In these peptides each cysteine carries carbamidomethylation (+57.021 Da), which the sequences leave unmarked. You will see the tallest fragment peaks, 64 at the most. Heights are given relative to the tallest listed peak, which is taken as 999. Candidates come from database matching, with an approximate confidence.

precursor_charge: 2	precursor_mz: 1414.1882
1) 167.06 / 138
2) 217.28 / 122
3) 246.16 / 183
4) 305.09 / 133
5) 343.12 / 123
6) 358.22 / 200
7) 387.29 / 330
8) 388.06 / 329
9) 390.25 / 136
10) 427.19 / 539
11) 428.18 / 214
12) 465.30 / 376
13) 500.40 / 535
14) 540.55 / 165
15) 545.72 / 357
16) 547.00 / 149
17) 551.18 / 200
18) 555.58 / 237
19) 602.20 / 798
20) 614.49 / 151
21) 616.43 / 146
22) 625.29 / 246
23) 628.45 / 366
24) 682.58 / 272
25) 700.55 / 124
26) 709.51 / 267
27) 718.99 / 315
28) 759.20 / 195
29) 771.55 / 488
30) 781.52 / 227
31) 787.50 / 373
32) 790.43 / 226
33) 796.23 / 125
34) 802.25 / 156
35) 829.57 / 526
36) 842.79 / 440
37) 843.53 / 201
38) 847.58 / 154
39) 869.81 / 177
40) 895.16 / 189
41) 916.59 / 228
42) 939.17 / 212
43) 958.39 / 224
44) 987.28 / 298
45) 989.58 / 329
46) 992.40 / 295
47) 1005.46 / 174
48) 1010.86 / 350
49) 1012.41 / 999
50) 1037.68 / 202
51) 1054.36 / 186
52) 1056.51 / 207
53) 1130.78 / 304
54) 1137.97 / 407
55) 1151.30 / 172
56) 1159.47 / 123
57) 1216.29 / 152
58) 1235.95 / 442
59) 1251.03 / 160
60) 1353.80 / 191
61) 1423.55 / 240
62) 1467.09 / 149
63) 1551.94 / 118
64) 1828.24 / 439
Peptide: VDGDICLLNEFSITGSTYAPEGEVLK (0.90)
Precursor mass error: -0.5 ppm
Bonds covered: 8 of 25
Protein: Sarcoplasmic/endoplasmic reticulum calcium ATPase 1 (ATP2A1, O14983)
Taxon: Homo sapiens
Peak assignments:
| m/z | ion |
|---|---|
| 500.40 | b5 |
| 771.55 | y7 |
| 842.79 | y8 |
| 1828.24 | y17 |
| 545.72 | y5 |
| 387.29 | b4 |
| 1251.03 | y12 |
| 1551.94 | y15 |

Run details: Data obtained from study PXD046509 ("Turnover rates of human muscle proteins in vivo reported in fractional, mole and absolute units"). Sample: Homo sapiens. Muscle homogenised in Triton buffer, soluble fraction FASP trypsin digested, spiked with yeast ADH1; nanoLC C18 90 min gradient, data-dependent HCD MS/MS on Orbitrap Fusion. Recorded for this sample: material: vastus lateralis muscle; clinical group: healthy, physically active; treatment: daily deuterium oxide (D2O) intake; time: day 8 of D2O intake. Digestion protease: trypsin. The mass spectrometer used was Q Exactive HF, with HCD as the fragmentation method. Fragment m/z values are accurate only to about 0.5.